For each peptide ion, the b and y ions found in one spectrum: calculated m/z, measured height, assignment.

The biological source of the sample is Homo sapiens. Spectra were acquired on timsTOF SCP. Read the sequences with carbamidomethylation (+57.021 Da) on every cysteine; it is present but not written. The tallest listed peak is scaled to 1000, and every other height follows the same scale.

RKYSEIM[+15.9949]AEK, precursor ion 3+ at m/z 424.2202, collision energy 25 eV
```
  m/z 268.153 (579) (b4²⁺)
  m/z 389.216 (1000) (b6²⁺)
  m/z 448.267 (553) (b3)
  m/z 494.228 (667) (y4)
  m/z 498.253 (459) (b8²⁺)
  m/z 535.299 (447) (b4)
  m/z 607.312 (579) (y5)
  m/z 664.341 (409) (b5)
  m/z 777.425 (57) (b6)
  m/z 924.461 (333) (b7)
```

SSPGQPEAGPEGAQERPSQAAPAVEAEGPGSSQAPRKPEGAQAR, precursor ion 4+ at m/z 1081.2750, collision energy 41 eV
```
  m/z 329.146 (560) (b4)
  m/z 457.204 (1000) (b5)
  m/z 683.299 (411) (b7)
  m/z 811.358 (667) (b9)
  m/z 847.440 (625) (y17²⁺)
  m/z 1016.970 (750) (b21²⁺)
  m/z 1614.809 (54) (y32²⁺)
```

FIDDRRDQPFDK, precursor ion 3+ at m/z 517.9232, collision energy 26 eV
```
  m/z 262.140 (444) (y2)
  m/z 375.177 (44) (y6²⁺)
  m/z 459.725 (1000) (b7²⁺)
  m/z 491.214 (268) (b4)
  m/z 531.278 (756) (y8²⁺)
  m/z 572.281 (273) (b9²⁺)
  m/z 588.791 (444) (y9²⁺)
  m/z 645.815 (366) (b10²⁺)
  m/z 646.305 (722) (y10²⁺)
  m/z 702.847 (576) (y11²⁺)
  m/z 703.328 (868) (b11²⁺)
  m/z 918.443 (371) (b7)
```

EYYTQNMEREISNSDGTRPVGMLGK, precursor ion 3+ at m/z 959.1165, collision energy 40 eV
```
  m/z 317.218 (591) (y3)
  m/z 448.259 (1000) (y4)
  m/z 505.280 (748) (y5)
  m/z 508.289 (617) (y10²⁺)
  m/z 608.259 (861) (b9²⁺)
  m/z 666.340 (835) (y13²⁺)
  m/z 729.322 (974) (b11²⁺)
  m/z 958.550 (78) (y9)
  m/z 959.400 (809) (b16²⁺)
  m/z 1210.586 (609) (y22²⁺)
  m/z 1280.066 (913) (b22²⁺)
```

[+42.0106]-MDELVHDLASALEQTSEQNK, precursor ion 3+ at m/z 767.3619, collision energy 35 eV
```
  m/z 261.156 (529) (y2)
  m/z 389.214 (490) (y3)
  m/z 417.701 (771) (y7²⁺)
  m/z 418.128 (569) (b3)
  m/z 482.223 (751) (y8²⁺)
  m/z 498.229 (1000) (b8²⁺)
  m/z 518.257 (641) (y4)
  m/z 531.212 (673) (b4)
  m/z 533.747 (667) (b9²⁺)
  m/z 538.765 (673) (y9²⁺)
  m/z 577.263 (1000) (b10²⁺)
  m/z 605.289 (314) (y5)
  m/z 612.782 (811) (b11²⁺)
  m/z 630.280 (425) (b5)
  m/z 653.318 (444) (y12²⁺)
  m/z 669.324 (824) (b12²⁺)
  m/z 706.337 (961) (y6)
  m/z 733.845 (503) (b13²⁺)
  m/z 797.875 (209) (b14²⁺)
  m/z 834.395 (765) (y7)
  m/z 848.398 (634) (b15²⁺)
  m/z 882.366 (333) (b7)
  m/z 885.437 (660) (y16²⁺)
  m/z 963.438 (641) (y8)
  m/z 995.450 (484) (b8)
  m/z 1064.014 (510) (y19²⁺)
  m/z 1066.487 (418) (b9)
  m/z 1076.522 (405) (y9)
  m/z 1077.486 (59) (b19²⁺)
  m/z 1153.519 (582) (b10)
  m/z 1224.557 (386) (b11)
  m/z 1234.591 (477) (y11)
  m/z 1337.641 (340) (b12)
  m/z 1466.683 (333) (b13)
```